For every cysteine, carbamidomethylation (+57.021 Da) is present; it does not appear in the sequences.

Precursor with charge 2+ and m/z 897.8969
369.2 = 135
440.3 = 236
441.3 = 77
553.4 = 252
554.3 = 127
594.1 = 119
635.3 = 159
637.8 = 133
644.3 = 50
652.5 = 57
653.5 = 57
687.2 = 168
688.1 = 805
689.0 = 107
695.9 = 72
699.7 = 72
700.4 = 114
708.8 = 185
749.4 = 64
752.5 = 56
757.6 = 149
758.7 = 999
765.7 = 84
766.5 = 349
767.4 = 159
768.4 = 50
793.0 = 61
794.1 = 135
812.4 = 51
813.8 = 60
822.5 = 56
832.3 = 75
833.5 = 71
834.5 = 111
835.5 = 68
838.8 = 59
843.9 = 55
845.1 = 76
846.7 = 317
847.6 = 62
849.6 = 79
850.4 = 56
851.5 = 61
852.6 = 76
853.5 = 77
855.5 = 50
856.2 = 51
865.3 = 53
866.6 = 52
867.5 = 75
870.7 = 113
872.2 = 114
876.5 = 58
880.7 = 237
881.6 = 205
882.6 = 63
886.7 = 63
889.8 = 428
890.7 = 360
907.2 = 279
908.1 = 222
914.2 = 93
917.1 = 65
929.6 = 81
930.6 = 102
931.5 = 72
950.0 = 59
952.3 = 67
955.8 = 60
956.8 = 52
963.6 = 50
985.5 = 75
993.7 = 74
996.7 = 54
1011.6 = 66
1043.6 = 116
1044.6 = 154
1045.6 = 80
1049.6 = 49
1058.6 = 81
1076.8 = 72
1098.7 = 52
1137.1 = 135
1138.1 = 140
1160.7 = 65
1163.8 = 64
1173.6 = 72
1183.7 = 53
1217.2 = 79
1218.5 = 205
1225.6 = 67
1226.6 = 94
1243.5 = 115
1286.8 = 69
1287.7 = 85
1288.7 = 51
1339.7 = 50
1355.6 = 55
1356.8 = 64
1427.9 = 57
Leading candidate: TYDENENYNVIAGHR, probability 0.99
Modifications: none
Theoretical neutral mass: 1793.7969 Da
Mass error: -9.8 ppm
Intensity explained: 18%
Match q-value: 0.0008
Species: Chlamydomonas reinhardtii
Measured neutral mass: 1793.779 Da
Peak identities:
y3	369.2
y4	440.3
y4 iso1	441.3
y5	553.4
y6	652.5
y7-17	749.4
y7	766.5
y7 iso1	767.4
precursor-17^2+	889.8
y8	929.6
y9	1043.6
b10-17	1225.6
y11	1286.8
b11	1355.6

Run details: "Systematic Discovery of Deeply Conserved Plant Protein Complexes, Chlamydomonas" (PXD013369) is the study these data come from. The biological material was derived from Chlamydomonas reinhardtii. Experimental condition: run type: fraction series; strain: UTEX 2337 (cell wall-less); material: whole cells; extract: nuclear extract (CelLytic PN kit); method: size exclusion fractionation (BioSep-SEC-s4000), Orbitrap Fusion; fraction: 34. Digestion protease: trypsin. Expect fragment mass errors of up to 0.5 m/z.